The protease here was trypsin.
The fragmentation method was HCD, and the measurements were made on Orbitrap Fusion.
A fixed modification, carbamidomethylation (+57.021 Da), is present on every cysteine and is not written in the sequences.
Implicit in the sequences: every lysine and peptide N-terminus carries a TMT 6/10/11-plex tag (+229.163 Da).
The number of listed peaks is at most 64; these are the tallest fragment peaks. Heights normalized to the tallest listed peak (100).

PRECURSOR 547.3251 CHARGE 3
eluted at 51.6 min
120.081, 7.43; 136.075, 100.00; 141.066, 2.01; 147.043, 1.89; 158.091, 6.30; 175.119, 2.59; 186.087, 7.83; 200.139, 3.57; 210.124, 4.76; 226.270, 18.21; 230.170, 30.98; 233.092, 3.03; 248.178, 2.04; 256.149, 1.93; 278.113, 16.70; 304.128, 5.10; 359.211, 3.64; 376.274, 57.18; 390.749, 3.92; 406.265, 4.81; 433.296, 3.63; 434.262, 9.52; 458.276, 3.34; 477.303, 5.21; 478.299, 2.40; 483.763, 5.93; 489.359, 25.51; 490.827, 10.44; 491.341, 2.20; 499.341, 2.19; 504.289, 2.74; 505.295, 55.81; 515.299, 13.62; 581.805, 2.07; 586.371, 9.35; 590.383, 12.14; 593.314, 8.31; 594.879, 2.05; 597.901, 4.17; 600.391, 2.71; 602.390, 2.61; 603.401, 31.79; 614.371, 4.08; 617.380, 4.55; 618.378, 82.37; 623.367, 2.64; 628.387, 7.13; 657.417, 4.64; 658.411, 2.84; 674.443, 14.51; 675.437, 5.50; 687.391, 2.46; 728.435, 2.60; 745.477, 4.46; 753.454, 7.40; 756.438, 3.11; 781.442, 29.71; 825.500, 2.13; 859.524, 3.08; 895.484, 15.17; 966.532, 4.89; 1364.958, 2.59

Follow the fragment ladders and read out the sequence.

For precursor m/z 547.3251 and charge 3+: neutral mass 1638.953 Da.

From a start of water plus a proton (19.018), the y ions read from the C-terminal end:
y1 376.274: +357.256 = K(+229.16)
y2 489.359: +113.085 = L/I
y3 603.401: +114.042 = N
y4 674.443: +71.042 = A
y5 745.477: +71.034 = A
y6 859.524: +114.047 = N
How far from the last y ion to MH+? 780.44 = a gap of unknown composition

From a start of one proton (1.007), the b ions read from the N-terminal end:
b2 434.262: +433.255 = a gap that fits F + G, after taking off the terminal +229.16 (order open)
b3 505.295: +71.033 = A
b4 618.378: +113.083 = L/I
b5 781.442: +163.064 = Y
b6 895.484: +114.042 = N
b7 966.532: +71.048 = A

Combined: [433.255]ALYNAANLK. These steps give only the mass of each gap. Any L could be I.

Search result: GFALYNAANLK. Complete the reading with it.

433.255: [TMT6plex]-GF, 433.253 by calculation
Whole peptide: calculated 1638.950 Da, measured 1638.953.

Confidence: 0.99
Matched peaks: 120.081 (immonium F), 136.075 (immonium Y), 158.091 (internal-NA-CO), 186.087 (internal-NA), 230.170 (cleaved tag), 278.113 (internal-YN), 376.274 (y1), 406.265 (a2), 434.262 (b2), 477.303 (a3), 489.359 (y2), 505.295 (b3), 586.371 (y3-NH3), 590.383 (a4), 603.401 (y3), 618.378 (b4), 657.417 (y4-NH3), 674.443 (y4), 745.477 (y5), 781.442 (b5), 859.524 (y6), 895.484 (b6), 966.532 (b7)